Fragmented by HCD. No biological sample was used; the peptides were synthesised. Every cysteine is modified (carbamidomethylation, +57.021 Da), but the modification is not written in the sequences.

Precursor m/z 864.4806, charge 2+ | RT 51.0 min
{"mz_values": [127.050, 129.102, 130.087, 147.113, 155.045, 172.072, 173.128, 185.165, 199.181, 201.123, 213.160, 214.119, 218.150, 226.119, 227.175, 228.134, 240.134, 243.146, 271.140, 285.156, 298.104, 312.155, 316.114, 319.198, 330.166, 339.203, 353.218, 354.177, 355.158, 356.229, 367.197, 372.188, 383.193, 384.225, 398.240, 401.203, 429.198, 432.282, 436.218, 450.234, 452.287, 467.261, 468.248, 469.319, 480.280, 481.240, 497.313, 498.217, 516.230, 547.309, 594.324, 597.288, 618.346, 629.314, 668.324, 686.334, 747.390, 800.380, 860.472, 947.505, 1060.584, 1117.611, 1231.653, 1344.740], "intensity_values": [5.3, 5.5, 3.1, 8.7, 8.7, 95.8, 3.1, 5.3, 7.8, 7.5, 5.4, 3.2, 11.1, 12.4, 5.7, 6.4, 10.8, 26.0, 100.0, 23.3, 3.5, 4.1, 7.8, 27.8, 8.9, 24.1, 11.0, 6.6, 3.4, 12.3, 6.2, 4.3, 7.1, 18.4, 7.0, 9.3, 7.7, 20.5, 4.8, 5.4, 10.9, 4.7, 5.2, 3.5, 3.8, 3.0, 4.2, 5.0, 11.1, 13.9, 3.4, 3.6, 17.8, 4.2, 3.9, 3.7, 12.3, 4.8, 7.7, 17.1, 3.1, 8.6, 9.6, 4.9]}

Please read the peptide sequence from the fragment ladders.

Taking the precursor at m/z 864.4806 with its charge of 2+, we get a neutral mass of 1726.947 Da.

From the C-terminus, the y series, with water plus one proton (19.018) as its origin:
y1 147.113: +128.095 = K
y2 218.150: +71.037 = A
y3 319.198: +101.048 = T
y4 432.282: +113.084 = L/I
y5 547.309: +115.027 = D
y6 618.346: +71.037 = A
y7 747.390: +129.044 = E
y8 860.472: +113.082 = L/I
y9 947.505: +87.033 = S
y10 1060.584: +113.079 = L/I
y11 1117.611: +57.027 = G
y12 1231.653: +114.042 = N
y13 1344.740: +113.087 = L/I
MH+ - last y ion: 383.21 = a gap (residues unknown)

b ions read from the N-terminal end; the starting point is a proton (1.007):
b2 172.072: +171.065 = a gap that fits G + N (order open)
b3 271.140: +99.068 = V
b4 384.225: +113.085 = L/I
b5 497.313: +113.088 = L/I

Putting the steps together: <171.065>VLLNGLSLEADLTAK. This is not a full sequence. L stands for leucine or isoleucine, which have the same mass.

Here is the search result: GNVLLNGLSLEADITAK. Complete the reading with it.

GN accounts for the 171.065 gap (calc. 171.064).
Its calculated mass is 1726.947 Da, and the precursor gives 1726.947.

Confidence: near certain
Matched peaks:
- y1-18, 129.102
- y1-17, 130.087
- y1, 147.113
- b2-17, 155.045
- b2, 172.072
- int. VL-28, 185.165
- int. LL-28, 199.181
- y2-17, 201.123
- int. VL, 213.160
- int. NV, 214.119
- y2, 218.150
- int. LL, 227.175
- int. LN, 228.134
- a3, 243.146
- b3, 271.140
- int. LNG, 285.156
- int. EAD-18, 298.104
- int. SLE-18, 312.155
- int. EAD, 316.114
- y3, 319.198
- int. SLE, 330.166
- a4, 356.229
- b4-17, 367.197
- int. NGLS, 372.188
- b4, 384.225
- int. LLNG, 398.240
- int. SLEA, 401.203
- int. LEAD, 429.198
- y4, 432.282
- b5-17, 480.280
- b5, 497.313
- y5, 547.309
- b6-17, 594.324
- y6, 618.346
- y7, 747.390
- y8, 860.472
- y9, 947.505
- y10, 1060.584
- y11, 1117.611
- y12, 1231.653
- y13, 1344.740